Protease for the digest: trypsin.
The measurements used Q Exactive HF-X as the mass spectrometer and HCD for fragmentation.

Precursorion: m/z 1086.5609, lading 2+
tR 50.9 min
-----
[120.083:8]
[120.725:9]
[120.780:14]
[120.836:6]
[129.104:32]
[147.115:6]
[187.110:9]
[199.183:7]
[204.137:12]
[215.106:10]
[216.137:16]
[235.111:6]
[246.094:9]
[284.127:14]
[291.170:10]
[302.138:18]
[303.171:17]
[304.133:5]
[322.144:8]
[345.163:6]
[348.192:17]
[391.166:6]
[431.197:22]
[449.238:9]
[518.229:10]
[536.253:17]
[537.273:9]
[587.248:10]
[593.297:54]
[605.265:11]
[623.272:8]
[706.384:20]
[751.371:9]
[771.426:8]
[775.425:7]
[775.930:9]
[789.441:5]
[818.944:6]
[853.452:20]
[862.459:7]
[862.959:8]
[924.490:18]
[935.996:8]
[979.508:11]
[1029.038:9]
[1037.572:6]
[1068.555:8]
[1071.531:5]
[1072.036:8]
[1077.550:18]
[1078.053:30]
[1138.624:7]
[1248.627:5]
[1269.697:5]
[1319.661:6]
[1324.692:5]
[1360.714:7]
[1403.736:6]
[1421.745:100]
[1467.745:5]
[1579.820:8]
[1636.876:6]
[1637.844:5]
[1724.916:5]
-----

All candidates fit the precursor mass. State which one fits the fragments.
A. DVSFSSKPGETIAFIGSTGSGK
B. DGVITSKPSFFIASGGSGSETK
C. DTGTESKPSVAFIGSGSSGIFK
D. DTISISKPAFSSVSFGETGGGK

A fits best. Count of matched b and y ions: 27 for A, 2 for B, 3 for C and 3 for D.

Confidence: 0.99
Interpreted peaks:
y1 +K: 147.115
y2 +G: 204.137
y3 +S: 291.170
y4 +G: 348.192
y5 +T: 449.238
y7 +GS: 593.297
y8 +I: 706.384
y9 +F: 853.452
y10 +A: 924.490
y11 +I: 1037.572
y12 +T: 1138.624
y14 +GE: 1324.692
y15 +P: 1421.745
y16^2 +K: 775.425
y17 +S: 1636.876
y17^2: 818.944
y18^2 +S: 862.459
y19^2 +F: 935.996
y20^2 +S: 979.508
y21^2 +V: 1029.038
b2 +DV: 215.106
b3 +S: 302.138
b6 +FSS: 623.272
b7 +K: 751.371
b12: 1248.627
b13 +A: 1319.661
b15 +FI: 1579.820
y1-H2O: 129.104
y15-H2O: 1403.736
b3-H2O: 284.127
b4-H2O: 431.197
b5-H2O: 518.229
b6-H2O: 605.265
a2: 187.110
precursor-H2O^2: 1077.550
precursor-NH3^2: 1078.053
int(SK): 216.137
int(SF): 235.111
int(SSK): 303.171
int(SFS-H2O): 304.133
int(SFS): 322.144
imm(F): 120.083
y16^2 13C: 775.930
y18^2 13C: 862.959